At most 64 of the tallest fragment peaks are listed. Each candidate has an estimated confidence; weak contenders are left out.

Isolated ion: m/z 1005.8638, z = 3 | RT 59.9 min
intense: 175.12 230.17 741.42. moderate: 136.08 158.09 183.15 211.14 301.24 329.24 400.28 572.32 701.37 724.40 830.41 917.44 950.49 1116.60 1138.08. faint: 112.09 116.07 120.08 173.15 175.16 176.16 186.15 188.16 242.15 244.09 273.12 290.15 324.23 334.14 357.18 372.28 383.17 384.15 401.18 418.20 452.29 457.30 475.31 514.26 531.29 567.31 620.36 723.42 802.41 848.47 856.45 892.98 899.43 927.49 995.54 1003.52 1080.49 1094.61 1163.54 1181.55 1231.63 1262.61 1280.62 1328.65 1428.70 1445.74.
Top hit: [TMT6plex]-VAGDEESYTVFK[TMT6plex]DLFDPIIQDR [99%]
Mods: a TMT 6/10/11-plex tag on the N-terminus and a TMT 6/10/11-plex tag on K12 | Error: +1.8 ppm | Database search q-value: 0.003 | Protein: Creatine kinase M-type (Ckm, P07310) | Protein's organism: Mus musculus | Observed mass: 3014.570 Da | Order taken from the database: Y8-T9, F11-K12, P17-I18
Peaks accounted for: immonium R-NH3 (112.09), immonium F (120.08), immonium Y (136.08), y1-NH3 (158.09), y1 (175.12), int(PI-CO) (183.15), int(PI) (211.14), whole tag (230.17), int(IQ) (242.15), int(QD) (244.09), y2-NH3 (273.12), y2 (290.15), a1 (301.24), int(PII) (324.23), b1 (329.24), int(IQD) (357.18), a2 (372.28), b2 (400.28), y3-NH3 (401.18), y3 (418.20), int(PIIQ) (452.29), b3 (457.30), y4-NH3 (514.26), y4 (531.29), int(PIIQD) (567.31), b4 (572.32), int(FK[TMT6plex]D) (620.36), b5 (701.37), y6-H2O (723.42), y6-NH3 (724.40), y6 (741.42), a6 (802.41), b6 (830.41), y7 (856.45), b12(2+) (892.98), b7-H2O (899.43), b7 (917.44), b13(2+) (950.49), y8 (1003.52), y9 (1116.60), b16(2+) (1138.08), b9-H2O (1163.54), b9 (1181.55), y10 (1231.63), b10-H2O (1262.61), b10 (1280.62)

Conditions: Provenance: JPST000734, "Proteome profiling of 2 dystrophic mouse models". Species sampled: Mus musculus. Conditions of this sample: strain: C57BL/6 background; material: tibialis anterior muscle; health: mixed: healthy and Duchenne muscular dystrophy models; time: 16 weeks of age; multiplexed genotypes: wild type, mdx, mdx52 (3 mice each); fraction: IEF fraction 14. Enzyme: trypsin. The spectra come from Q Exactive, and fragmentation was by HCD.